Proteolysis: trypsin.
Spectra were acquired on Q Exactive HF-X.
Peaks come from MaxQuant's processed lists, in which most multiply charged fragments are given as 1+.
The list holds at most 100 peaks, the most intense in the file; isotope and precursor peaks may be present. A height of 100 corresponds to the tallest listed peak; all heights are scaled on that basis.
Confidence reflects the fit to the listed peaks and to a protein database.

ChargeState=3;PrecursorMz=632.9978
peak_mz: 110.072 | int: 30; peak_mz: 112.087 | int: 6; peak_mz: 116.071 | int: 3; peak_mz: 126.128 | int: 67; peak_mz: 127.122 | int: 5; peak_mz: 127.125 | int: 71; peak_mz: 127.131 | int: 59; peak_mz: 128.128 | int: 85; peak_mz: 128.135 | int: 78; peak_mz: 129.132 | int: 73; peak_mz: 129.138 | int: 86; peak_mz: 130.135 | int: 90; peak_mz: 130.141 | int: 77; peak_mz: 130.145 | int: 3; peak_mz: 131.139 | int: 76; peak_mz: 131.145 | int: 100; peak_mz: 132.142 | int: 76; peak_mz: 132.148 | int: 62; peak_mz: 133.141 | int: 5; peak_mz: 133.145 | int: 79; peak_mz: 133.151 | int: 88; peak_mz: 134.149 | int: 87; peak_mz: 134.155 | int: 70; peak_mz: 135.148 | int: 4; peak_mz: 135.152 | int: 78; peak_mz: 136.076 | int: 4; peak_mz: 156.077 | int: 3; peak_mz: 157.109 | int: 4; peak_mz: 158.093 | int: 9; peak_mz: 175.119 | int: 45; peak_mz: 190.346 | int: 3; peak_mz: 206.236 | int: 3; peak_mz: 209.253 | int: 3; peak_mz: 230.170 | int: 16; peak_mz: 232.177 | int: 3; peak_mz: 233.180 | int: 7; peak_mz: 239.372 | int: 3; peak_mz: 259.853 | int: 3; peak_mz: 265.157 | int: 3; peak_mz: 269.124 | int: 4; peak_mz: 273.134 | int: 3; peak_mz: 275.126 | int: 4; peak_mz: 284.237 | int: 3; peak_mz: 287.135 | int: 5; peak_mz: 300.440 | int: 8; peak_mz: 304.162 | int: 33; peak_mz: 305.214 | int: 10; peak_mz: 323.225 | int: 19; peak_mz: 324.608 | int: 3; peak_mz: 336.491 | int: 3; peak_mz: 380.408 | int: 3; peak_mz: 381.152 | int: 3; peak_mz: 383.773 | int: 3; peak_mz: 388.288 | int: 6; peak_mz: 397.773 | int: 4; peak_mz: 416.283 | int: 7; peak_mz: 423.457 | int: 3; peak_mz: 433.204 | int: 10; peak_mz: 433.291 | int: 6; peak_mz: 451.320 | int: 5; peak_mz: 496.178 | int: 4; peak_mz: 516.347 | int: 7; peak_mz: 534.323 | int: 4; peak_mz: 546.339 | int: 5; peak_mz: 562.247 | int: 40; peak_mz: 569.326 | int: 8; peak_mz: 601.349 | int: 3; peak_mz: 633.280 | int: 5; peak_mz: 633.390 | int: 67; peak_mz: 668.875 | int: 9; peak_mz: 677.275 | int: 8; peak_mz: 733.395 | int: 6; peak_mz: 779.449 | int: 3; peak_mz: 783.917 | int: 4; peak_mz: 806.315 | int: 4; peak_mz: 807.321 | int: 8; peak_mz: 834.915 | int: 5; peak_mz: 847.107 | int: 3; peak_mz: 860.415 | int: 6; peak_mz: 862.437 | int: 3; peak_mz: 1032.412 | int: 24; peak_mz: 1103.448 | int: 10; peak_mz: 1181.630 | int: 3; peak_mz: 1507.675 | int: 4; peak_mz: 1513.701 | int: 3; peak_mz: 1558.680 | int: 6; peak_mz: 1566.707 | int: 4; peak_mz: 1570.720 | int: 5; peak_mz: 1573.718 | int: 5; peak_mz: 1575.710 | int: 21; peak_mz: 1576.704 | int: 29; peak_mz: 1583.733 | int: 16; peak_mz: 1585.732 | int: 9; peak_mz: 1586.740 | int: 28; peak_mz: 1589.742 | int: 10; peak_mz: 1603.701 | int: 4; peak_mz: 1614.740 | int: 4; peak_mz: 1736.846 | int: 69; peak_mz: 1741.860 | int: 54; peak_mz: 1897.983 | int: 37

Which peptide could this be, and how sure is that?
(tmtpro)-GK(tmtpro)APEEDEEER
Reliability: firm, 99%

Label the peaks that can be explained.
m/z 175.119: y1
m/z 304.162: y2
m/z 433.204: y3
m/z 562.247: y4
m/z 677.275: y5
m/z 806.315: y6
m/z 1032.412: y8
m/z 1103.448: y9
m/z 397.773: b2++
m/z 433.291: b3++
m/z 546.339: b5++
m/z 157.109: y1-H2O
m/z 158.093: y1-NH3
m/z 287.135: y2-NH3
m/z 112.087: R-NH3 immonium
m/z 305.214: intact tag
m/z 126.128: tag reporter
m/z 127.122: tag reporter
m/z 127.125: tag reporter
m/z 127.131: tag reporter
m/z 128.128: tag reporter
m/z 128.135: tag reporter
m/z 129.132: tag reporter
m/z 129.138: tag reporter
m/z 130.135: tag reporter
m/z 130.141: tag reporter
m/z 130.145: tag reporter
m/z 131.139: tag reporter
m/z 131.145: tag reporter
m/z 132.142: tag reporter
m/z 132.148: tag reporter
m/z 133.141: tag reporter
m/z 133.145: tag reporter
m/z 133.151: tag reporter
m/z 134.149: tag reporter
m/z 134.155: tag reporter
m/z 135.148: tag reporter
m/z 135.152: tag reporter